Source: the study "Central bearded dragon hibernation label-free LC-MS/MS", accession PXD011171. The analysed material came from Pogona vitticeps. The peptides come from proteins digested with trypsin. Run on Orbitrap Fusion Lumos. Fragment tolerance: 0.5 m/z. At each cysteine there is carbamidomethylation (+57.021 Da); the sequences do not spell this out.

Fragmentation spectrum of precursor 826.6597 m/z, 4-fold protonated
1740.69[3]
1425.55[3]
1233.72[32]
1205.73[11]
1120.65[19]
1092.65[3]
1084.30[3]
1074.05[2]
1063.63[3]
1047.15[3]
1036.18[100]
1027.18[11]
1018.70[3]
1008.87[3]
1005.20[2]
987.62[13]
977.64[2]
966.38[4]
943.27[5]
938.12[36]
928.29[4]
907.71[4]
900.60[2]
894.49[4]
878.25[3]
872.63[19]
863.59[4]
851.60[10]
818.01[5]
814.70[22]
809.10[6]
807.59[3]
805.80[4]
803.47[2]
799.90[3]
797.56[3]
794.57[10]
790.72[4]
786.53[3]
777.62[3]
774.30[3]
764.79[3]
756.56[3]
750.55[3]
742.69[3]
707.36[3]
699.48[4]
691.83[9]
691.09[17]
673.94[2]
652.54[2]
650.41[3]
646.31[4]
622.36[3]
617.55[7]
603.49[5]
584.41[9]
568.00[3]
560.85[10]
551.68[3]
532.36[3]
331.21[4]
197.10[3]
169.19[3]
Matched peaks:
- y(2), 331.21
- y(5), 646.31
- y(12)++, 699.48
- y(14)++, 786.53
- y(15)++, 814.70
- y(16)++, 872.63
- y(17)++, 938.12
- y(18)++, 987.62
- y(19)++, 1036.18
- y(19)+++, 691.09
- b(5), 584.41
- b(7), 794.57
- b(8), 851.60
- b(10), 1063.63
- b(10)++, 532.36
- b(11), 1120.65
- b(11)++, 560.85
- b(12), 1233.72
- b(12)++, 617.55
- y(16)-H2O++, 863.59
- y(19)-H2O++, 1027.18
- a(12), 1205.73
First choice: TVRQVPLGPDGLPVMDGSSPMGSYTDSIDRR
Confidence: 99%
Chemical formula: C139H227N41O48S2 | Calculated monoisotopic mass: 3302.6024 Da | Mass error: +2.2 ppm | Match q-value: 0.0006 | Order not fixed by the main ion series: T1-V5, P6-L7, P9-D10, P20-D26, S27-D29